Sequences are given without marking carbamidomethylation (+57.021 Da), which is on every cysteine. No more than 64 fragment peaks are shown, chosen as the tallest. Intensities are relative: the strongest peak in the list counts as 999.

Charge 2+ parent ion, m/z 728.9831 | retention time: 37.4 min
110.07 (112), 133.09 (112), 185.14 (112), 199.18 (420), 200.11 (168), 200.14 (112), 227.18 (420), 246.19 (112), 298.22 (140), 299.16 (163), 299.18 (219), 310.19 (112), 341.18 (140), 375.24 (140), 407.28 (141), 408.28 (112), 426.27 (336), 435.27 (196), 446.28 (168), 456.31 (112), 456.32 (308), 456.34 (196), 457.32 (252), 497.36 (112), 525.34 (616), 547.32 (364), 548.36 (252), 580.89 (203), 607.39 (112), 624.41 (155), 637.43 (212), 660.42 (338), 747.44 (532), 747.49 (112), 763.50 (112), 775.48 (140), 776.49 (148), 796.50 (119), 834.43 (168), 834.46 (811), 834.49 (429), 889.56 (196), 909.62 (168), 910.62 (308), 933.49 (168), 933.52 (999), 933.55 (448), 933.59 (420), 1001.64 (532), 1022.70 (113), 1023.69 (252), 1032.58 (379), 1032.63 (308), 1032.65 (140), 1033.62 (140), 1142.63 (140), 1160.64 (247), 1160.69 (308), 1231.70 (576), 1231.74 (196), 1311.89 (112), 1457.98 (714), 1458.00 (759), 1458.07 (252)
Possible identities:
1. LALHILNILPLVK [90%]
Precursor mass error: -1.7 ppm
Matched intensity: 13%
Bond coverage: 5 of 12
Neutral mass: 1455.952 Da
Explained peaks:
* 456.32 = y4
* 909.62 = y8
* 1022.70 = y9
* 298.22 = b3
* 435.27 = b4
* 548.36 = b5
* 775.48 = b7
* 1001.64 = b9
* 407.28 = a4
* 747.49 = a7
* 110.07 = Imm-H

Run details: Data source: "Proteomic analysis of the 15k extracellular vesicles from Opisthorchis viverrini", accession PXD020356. organism=Opisthorchis viverrini. Recorded for this sample: material: extracellular vesicles pelleting at 15,000 g (microvesicles); extract: EV cargo (luminal) proteins. The digesting enzyme was trypsin. Acquisition instrument: TripleTOF 6600.